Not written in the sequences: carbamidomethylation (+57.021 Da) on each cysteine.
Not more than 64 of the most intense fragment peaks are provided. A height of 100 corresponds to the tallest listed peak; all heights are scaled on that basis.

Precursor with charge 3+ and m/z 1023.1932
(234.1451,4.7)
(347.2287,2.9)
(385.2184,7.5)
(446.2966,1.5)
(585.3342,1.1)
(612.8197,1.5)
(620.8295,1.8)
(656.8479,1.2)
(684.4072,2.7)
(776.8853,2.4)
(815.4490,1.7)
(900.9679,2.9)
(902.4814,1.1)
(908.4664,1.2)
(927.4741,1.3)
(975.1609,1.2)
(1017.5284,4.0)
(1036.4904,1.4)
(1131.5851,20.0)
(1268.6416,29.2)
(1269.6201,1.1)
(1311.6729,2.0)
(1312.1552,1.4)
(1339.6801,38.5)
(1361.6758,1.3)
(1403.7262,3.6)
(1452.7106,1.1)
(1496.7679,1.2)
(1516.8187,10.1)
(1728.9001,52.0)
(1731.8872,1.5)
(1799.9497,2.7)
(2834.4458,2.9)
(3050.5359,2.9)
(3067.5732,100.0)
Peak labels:
234.1451  y2 +SK
347.2287  y3 +I
446.2966  y4 +V
1403.7262  y12
1516.8187  y13 +I
1728.9001  y15 +PD
1799.9497  y16 +A
385.2184  b3 +RID
585.3342  b5 +TV
684.4072  b6 +V
815.4490  b7 +M
902.4814  b8 +S
1131.5851  b10 +TQ
1268.6416  b11 +H
1339.6801  b12 +A
2834.4458  b25
1452.7106  b26-NH3^2
1017.5284  precursor-NH3^3
3067.5732  precursor
Sequence: RIDTVVMSTQHAPDIGMNQLREEVISK (99%)
Formula: C129H219N39O43S2
Mass error: -0.4 ppm
Backbone bonds with an ion: 13 of 26
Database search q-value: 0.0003
Organism: Nitrososphaera viennensis

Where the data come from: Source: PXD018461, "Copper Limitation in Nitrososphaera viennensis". Sample: Nitrososphaera viennensis EN76. Recorded for this sample: strain: EN76; material: cells; treatment: copper limitation (TETA chelator); time: 13 days; extract: TRIzol protein extract. The protein sample was treated with trypsin for digestion. These spectra were measured on Q Exactive Plus. Multiply charged fragments may be listed at their singly charged m/z, since the data were charge-deconvoluted.